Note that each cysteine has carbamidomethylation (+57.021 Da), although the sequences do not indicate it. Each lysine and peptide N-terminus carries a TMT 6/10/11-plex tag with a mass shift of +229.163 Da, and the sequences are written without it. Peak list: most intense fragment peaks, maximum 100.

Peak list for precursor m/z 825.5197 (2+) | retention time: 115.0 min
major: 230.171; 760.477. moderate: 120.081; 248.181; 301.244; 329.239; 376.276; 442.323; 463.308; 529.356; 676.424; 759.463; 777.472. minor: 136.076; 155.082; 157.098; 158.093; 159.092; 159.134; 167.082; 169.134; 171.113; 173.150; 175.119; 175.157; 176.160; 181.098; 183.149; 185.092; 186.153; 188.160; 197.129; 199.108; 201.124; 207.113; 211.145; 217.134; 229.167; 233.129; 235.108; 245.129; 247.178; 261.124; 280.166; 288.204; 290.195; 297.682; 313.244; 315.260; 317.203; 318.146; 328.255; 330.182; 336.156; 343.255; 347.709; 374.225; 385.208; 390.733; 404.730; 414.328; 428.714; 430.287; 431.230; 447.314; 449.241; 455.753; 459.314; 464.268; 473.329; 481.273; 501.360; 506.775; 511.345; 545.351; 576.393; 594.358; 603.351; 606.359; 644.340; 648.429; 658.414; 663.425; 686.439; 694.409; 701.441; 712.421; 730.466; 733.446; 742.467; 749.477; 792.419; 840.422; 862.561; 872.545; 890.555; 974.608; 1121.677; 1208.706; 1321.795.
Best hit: VLSFTIPSLSK (near certain, 99%)
Elemental formula: C72[13C]8H134N14[15N]2O20
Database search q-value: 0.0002
Residues whose order the peaks leave open: none
Annotation:
120.081,imm F
157.098,PS-CO internal
167.082,PS-H2O internal
183.149,IP-CO internal
185.092,PS internal
201.124,LS internal
207.113,SF-CO internal
211.145,IP internal
230.171,tag ion
235.108,SF internal
301.244,a1+
318.146,SFT-H2O internal
329.239,b1+
336.156,SFT internal
376.276,y1+
385.208,PSLS internal
414.328,a2+
442.323,b2+
449.241,LSFT internal
463.308,y2+
501.360,a3+
511.345,b3-H2O+
529.356,b3+
576.393,y3+
648.429,a4+
658.414,b4-H2O+
663.425,y4+
676.424,b4+
742.467,y5-H2O+
749.477,a5+
759.463,b5-H2O+
760.477,y5+
777.472,b5+
862.561,a6+
872.545,b6-H2O+
890.555,b6+
974.608,y7+
1121.677,y8+
1208.706,y9+
1321.795,y10+

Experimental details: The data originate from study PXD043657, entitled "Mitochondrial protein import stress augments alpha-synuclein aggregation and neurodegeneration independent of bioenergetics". Species: Mus musculus. Digest: trypsin. Spectra from Orbitrap Fusion Lumos.